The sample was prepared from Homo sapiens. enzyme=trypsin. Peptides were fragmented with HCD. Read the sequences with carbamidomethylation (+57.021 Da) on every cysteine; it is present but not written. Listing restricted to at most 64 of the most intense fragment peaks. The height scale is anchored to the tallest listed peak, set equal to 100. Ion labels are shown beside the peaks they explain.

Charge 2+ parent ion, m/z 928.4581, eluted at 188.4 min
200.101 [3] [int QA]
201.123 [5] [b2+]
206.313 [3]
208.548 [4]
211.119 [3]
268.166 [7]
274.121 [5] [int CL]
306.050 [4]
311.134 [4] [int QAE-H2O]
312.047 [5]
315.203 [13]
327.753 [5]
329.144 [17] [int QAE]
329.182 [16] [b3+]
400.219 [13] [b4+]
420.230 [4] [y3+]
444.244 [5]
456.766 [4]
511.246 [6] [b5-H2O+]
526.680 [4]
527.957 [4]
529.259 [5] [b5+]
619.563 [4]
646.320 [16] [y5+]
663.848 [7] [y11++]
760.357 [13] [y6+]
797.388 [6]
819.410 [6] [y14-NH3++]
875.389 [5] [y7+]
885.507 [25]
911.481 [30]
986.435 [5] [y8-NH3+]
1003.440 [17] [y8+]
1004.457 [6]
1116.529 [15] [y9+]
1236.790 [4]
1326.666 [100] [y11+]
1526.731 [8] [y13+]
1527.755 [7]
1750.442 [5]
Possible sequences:
- TVQAEPLIQDNPECLK via the M+1 peak | highly likely
Monoisotopic mass: 1853.9193 Da
Matched intensity: 65%
Cleavages seen: 10 of 15